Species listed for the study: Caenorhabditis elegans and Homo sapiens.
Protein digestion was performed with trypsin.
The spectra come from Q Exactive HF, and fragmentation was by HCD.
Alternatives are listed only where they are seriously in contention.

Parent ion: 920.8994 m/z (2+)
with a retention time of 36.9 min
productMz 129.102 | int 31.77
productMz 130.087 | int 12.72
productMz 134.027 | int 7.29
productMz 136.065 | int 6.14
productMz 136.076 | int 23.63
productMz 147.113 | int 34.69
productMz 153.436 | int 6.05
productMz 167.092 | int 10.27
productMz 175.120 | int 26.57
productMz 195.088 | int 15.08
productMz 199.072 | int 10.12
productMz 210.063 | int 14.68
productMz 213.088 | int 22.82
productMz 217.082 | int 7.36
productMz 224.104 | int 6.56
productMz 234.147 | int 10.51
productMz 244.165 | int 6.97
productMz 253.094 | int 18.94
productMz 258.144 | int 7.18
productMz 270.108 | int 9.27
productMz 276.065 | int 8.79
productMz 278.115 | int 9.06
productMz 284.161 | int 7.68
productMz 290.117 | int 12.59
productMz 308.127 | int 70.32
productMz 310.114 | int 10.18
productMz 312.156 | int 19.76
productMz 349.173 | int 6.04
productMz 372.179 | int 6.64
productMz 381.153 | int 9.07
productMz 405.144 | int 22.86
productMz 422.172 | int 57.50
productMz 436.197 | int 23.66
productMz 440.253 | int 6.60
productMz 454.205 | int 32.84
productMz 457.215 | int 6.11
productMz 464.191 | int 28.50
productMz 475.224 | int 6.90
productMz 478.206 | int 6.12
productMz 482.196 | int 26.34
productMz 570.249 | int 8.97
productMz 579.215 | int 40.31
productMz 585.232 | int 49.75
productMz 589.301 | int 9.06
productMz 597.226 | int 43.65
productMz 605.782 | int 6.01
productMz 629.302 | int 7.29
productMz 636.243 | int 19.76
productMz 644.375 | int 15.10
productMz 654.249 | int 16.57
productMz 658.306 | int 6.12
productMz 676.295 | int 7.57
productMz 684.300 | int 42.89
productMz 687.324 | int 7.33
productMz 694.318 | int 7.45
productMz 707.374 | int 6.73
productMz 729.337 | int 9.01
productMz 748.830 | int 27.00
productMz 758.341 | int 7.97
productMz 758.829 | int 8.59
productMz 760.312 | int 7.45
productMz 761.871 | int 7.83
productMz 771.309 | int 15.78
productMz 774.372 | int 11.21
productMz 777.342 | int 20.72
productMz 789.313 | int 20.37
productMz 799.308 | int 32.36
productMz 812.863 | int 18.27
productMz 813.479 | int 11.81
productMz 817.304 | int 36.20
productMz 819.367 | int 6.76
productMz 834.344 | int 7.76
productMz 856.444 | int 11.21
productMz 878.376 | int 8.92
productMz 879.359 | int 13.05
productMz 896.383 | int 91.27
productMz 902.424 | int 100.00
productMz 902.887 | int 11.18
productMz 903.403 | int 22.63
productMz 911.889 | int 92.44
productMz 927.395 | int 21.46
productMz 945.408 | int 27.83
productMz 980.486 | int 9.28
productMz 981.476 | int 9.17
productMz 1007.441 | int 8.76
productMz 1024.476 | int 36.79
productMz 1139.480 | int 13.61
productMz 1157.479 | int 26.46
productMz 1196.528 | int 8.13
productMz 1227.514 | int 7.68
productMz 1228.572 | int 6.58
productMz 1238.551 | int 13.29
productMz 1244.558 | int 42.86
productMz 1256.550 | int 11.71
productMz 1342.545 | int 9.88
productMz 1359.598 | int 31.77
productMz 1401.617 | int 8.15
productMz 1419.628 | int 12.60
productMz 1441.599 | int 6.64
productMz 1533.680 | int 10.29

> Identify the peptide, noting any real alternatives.
1) ESAGHDGYKPDVYN(+0.98)C(+57.02)K - 0.98

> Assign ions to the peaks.
129.102 -> y1-H2O+; 130.087 -> y1-NH3+; 136.076 -> imm. Y; 147.113 -> y1+; 167.092 -> int GH-CO; 195.088 -> int GH; 199.072 -> b2-H2O+; 213.088 -> int PD; 217.082 -> b2+; 253.094 -> int HD; 270.108 -> b3-H2O+; 276.065 -> int N(+0.98)C(+57.02); 290.117 -> y2-NH3+; 310.114 -> int GHD; 312.156 -> int PDV; 381.153 -> int AGHD; 405.144 -> y3-NH3+; 422.172 -> y3+; 440.253 -> int KPDV; 454.205 -> a5+; 464.191 -> b5-H2O+; 482.196 -> b5+; 570.249 -> b11-H2O++; 579.215 -> b6-H2O+; 585.232 -> y4+; 597.226 -> b6+; 636.243 -> b7-H2O+; 654.249 -> b7+; 684.300 -> y5+; 748.830 -> y12++; 758.829 -> b14-H2O++; 777.342 -> y13++; 789.313 -> a8+; 799.308 -> b8-H2O+; 812.863 -> y14++; 817.304 -> b8+; 878.376 -> y7-H2O+; 879.359 -> y7-NH3+; 896.383 -> y7+; 911.889 -> prec-H2O++; 927.395 -> b9-H2O+; 945.408 -> b9+; 1007.441 -> y8-NH3+; 1024.476 -> y8+; 1139.480 -> b11-H2O+; 1157.479 -> b11+; 1227.514 -> y10-NH3+; 1238.551 -> b12-H2O+; 1244.558 -> y10+; 1256.550 -> b12+; 1342.545 -> y11-NH3+; 1359.598 -> y11+; 1401.617 -> b13-H2O+; 1419.628 -> b13+

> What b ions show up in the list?
b2, b5, b6, b7, b8, b9, b11, b12 and b13.

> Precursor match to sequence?
The theoretical value, m/z 920.8940, yields a relative error of +5.9 ppm.

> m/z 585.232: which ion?
The peak at m/z 585.232 belongs to y4+, i.e. the last 4 residues (YNCK), charge 1+.